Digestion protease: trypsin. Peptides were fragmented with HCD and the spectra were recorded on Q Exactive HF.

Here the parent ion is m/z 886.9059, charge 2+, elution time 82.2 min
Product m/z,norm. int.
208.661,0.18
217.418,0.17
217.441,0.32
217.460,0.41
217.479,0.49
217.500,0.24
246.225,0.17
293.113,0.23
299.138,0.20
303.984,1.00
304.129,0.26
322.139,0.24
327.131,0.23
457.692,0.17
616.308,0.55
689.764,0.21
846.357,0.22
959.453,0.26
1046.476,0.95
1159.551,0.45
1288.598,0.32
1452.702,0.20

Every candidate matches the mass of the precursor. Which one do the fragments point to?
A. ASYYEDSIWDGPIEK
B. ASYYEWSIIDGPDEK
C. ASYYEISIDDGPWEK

The answer is C. Matching the b and y ions to the spectrum gives 3 for A, 3 for B and 7 for C.

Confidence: very high, 99%
Assigned peaks:
  616.31 y5
  846.36 y7
  959.45 y8
  1046.48 y9
  1159.55 y10
  1288.60 y11
  322.14 b3
  304.13 b3-H2O
  293.11 internal YE
  299.14 internal YY-CO
  327.13 internal YY